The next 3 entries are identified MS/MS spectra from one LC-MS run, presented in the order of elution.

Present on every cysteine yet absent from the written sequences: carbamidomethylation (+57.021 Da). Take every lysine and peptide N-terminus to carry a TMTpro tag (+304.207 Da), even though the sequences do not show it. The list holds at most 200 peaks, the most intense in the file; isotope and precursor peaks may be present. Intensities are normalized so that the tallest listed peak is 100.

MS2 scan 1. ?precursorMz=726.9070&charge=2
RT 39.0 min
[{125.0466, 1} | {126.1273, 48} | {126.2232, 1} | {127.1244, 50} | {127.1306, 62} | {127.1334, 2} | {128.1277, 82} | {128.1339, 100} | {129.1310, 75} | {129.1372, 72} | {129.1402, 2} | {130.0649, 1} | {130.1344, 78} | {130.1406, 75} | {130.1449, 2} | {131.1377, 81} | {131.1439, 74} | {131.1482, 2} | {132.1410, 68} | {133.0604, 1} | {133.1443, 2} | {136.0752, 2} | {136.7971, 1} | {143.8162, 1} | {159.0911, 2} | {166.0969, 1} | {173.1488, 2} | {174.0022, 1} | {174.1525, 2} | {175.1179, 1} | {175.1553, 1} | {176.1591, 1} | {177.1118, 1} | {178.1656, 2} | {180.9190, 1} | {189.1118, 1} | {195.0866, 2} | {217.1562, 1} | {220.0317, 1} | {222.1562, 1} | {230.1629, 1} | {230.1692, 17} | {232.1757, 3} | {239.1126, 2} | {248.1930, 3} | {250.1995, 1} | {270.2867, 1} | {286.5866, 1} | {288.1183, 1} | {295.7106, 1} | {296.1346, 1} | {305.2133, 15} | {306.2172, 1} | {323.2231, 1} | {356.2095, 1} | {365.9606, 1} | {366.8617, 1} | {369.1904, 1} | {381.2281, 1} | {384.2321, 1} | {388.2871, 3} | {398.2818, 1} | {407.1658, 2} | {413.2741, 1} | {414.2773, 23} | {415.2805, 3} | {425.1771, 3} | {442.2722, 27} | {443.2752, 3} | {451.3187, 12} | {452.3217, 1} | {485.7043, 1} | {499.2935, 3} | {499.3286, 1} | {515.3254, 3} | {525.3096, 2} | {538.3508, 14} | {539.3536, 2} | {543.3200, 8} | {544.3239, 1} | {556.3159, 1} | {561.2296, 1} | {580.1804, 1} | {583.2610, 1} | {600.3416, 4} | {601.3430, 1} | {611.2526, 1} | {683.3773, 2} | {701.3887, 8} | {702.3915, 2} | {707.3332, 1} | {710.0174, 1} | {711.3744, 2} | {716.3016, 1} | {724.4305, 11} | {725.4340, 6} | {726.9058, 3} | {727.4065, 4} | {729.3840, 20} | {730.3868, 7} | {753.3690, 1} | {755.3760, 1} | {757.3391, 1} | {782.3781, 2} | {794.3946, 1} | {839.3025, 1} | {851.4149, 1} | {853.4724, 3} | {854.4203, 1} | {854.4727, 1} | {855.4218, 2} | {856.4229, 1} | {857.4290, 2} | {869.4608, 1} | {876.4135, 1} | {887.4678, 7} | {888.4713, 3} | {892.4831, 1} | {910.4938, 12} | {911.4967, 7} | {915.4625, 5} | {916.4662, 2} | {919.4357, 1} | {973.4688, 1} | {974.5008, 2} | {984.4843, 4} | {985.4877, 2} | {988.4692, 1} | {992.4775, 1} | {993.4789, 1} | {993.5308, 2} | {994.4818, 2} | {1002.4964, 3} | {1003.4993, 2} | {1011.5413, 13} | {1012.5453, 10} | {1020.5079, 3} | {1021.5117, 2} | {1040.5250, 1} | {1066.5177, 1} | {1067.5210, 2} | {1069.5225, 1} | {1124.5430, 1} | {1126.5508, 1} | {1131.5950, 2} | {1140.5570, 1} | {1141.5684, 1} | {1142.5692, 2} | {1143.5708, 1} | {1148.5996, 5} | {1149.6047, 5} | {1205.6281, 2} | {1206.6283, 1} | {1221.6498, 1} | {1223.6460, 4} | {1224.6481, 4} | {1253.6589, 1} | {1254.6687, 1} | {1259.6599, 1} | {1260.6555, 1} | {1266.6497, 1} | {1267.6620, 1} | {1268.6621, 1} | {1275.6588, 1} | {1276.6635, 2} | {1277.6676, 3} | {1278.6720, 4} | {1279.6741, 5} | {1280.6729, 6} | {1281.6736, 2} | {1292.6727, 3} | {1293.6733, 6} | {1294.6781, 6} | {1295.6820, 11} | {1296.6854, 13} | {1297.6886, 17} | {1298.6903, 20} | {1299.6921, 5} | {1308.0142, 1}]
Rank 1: HTGEWSK - 99%
Peak assignments: 128.1339 tag reporter, 128.1277 tag reporter, 131.1377 tag reporter, 130.1344 tag reporter, 130.1406 tag reporter, 129.1310 tag reporter, 131.1439 tag reporter, 129.1372 tag reporter, 132.1410 tag reporter, 127.1306 tag reporter, 127.1244 tag reporter, 126.1273 tag reporter, 442.2722 b1, 414.2773 a1, 729.3840 b4, 305.2133 tag ion, 538.3508 y2, 1011.5413 y6, 910.4938 y5, 451.3187 y1, 724.4305 y3, 1012.5453 y6 isotope, 701.3887 a4, 543.3200 b2, 730.3868 b4 isotope, 887.4678 a5, 911.4967 y5 isotope, 725.4340 y3 isotope, 915.4625 b5, 600.3416 b3, 984.4843 b6-H2O, 727.4065 precursor²⁺ isotope, 443.2752 b1 isotope, 853.4724 y4, 415.2805 a1 isotope, 888.4713 a5 isotope, 726.9058 precursor²⁺, 515.3254 a2, 1002.4964 b6, 916.4662 b5 isotope, 129.1402 tag reporter, 1003.4993 b6 isotope, 702.3915 a4 isotope, 159.0911 imm W, 127.1334 tag reporter, 130.1449 tag reporter, 539.3536 y2 isotope, 131.1482 tag reporter, 133.1443 tag reporter, 993.5308 y6-H2O, 985.4877 b6-H2O isotope, 711.3744 b4-H2O, 525.3096 b2-H2O, 974.5008 a6, 892.4831 y5-H2O, 452.3217 y1 isotope, 601.3430 b3 isotope, 306.2172 tag ion isotope, 544.3239 b2 isotope, 854.4727 y4 isotope, 288.1183 int TGE

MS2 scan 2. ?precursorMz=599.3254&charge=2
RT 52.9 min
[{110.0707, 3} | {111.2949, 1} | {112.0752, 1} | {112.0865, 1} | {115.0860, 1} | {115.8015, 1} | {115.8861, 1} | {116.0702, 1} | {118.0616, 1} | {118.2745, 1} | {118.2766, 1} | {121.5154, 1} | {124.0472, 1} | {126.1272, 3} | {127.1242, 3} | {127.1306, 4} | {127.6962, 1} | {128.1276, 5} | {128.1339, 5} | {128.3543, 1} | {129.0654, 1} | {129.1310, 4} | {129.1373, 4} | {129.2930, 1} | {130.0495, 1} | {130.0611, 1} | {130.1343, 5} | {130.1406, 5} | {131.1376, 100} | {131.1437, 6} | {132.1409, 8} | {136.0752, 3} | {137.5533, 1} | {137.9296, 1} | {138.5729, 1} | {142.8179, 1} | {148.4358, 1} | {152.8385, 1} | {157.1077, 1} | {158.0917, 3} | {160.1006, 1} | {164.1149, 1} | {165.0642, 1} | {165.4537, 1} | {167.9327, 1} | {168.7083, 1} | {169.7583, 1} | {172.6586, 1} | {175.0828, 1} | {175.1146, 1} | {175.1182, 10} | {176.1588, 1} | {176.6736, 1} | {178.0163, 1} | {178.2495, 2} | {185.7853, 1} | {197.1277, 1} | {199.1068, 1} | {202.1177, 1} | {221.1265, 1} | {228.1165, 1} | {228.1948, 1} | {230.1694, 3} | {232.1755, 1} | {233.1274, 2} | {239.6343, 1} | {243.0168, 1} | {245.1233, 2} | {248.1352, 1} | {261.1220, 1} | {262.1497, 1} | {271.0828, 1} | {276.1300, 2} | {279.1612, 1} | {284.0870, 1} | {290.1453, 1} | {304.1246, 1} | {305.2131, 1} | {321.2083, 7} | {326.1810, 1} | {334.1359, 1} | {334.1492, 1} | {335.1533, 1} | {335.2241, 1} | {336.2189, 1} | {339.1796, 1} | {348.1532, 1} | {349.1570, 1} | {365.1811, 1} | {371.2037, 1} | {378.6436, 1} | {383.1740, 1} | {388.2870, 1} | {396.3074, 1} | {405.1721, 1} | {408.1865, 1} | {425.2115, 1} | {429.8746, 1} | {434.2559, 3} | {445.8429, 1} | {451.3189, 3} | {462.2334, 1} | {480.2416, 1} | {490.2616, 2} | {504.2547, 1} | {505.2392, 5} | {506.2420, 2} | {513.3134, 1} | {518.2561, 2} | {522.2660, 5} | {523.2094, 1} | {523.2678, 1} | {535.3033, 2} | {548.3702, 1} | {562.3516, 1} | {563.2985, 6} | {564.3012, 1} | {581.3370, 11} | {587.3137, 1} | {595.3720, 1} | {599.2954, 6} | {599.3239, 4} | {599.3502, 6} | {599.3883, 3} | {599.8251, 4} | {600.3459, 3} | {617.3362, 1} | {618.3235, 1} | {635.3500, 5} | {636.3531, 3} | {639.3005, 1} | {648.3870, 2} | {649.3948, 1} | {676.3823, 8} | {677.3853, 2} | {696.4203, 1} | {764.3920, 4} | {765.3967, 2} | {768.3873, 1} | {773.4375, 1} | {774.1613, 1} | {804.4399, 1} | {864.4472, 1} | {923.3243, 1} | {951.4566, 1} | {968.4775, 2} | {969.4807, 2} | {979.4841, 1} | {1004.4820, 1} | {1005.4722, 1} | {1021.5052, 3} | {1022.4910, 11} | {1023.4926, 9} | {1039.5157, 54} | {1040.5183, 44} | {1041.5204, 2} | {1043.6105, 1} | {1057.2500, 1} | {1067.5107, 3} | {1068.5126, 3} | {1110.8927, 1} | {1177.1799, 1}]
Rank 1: EELPYSR - 99%
Peak assignments: 131.1376 tag reporter, 175.1182 y1, 676.3823 b3, 132.1409 tag reporter, 131.1437 tag reporter, 563.2985 b2, 128.1276 tag reporter, 635.3500 y5, 505.2392 y4-NH3, 130.1406 tag reporter, 130.1343 tag reporter, 522.2660 y4, 128.1339 tag reporter, 127.1306 tag reporter, 599.8251 precursor²⁺ isotope, 764.3920 y6, 599.3239 precursor²⁺, 129.1310 tag reporter, 129.1373 tag reporter, 126.1272 tag reporter, 636.3531 y5 isotope, 136.0752 imm Y, 434.2559 b1, 127.1242 tag reporter, 158.0917 y1-NH3, 677.3853 b3 isotope, 506.2420 y4-NH3 isotope, 245.1233 y2-NH3, 648.3870 a3, 765.3967 y6 isotope, 535.3033 a2, 262.1497 y2, 305.2131 tag ion, 523.2678 y4 isotope, 348.1532 int PYS, 112.0865 imm R-NH3, 773.4375 b4, 564.3012 b2 isotope, 425.2115 y3, 504.2547 y4-H2O, 617.3362 y5-H2O, 408.1865 y3-NH3, 649.3948 a3 isotope, 618.3235 y5-NH3, 157.1077 y1-H2O

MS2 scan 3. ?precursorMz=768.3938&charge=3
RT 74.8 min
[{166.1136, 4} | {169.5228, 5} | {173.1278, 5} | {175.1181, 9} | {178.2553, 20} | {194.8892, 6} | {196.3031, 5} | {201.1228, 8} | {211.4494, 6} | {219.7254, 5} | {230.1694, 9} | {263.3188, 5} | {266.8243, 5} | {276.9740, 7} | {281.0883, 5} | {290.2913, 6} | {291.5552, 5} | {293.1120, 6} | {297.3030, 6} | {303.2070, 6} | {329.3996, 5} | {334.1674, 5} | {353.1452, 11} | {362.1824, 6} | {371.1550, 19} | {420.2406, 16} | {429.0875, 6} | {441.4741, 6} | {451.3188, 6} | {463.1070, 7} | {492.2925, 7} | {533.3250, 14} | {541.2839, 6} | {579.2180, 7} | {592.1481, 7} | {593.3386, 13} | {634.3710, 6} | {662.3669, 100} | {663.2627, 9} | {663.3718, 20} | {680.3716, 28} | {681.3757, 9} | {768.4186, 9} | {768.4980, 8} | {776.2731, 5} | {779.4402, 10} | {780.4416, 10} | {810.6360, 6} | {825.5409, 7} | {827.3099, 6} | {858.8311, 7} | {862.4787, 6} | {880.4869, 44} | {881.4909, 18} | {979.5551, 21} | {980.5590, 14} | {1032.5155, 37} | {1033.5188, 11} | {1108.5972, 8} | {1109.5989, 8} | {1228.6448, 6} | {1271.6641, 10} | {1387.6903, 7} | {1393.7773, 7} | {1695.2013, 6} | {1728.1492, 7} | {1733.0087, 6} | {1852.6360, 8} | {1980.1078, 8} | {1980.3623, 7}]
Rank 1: DLEPGTDYEVTVSTLFGR - 99%
Peak assignments: 662.3669 b3, 880.4869 y8, 1032.5155 b7, 680.3716 y6, 979.5551 y9, 663.3718 b3 isotope, 371.1550 int PGTD, 881.4909 y8 isotope, 420.2406 b1, 980.5590 y9 isotope, 533.3250 b2, 593.3386 y5, 1033.5188 b7 isotope, 779.4402 y7, 780.4416 y7 isotope, 1271.6641 y11, 681.3757 y6 isotope, 175.1181 y1, 663.2627 int PGTDYE, 1108.5972 y10, 1109.5989 y10 isotope, 201.1228 int VT, 492.2925 y4, 862.4787 y8-H2O, 634.3710 a3, 362.1824 y3-NH3, 293.1120 int YE, 173.1278 int VT-CO

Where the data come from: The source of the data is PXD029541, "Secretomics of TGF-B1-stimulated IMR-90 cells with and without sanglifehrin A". Taxonomy: Homo sapiens. Conditioned medium (secretome) of IMR-90 fibroblasts; trypsin digestion, TMT labelling, pooling and fractionation; LC-MS/MS on an Orbitrap Fusion Lumos. Recorded for this sample: strain: IMR-90; material: lung fibroblast culture supernatant (secretome); method: TMT multiplexed, Orbitrap Fusion Lumos; extract: tryptic peptides. Protease for the digest: trypsin.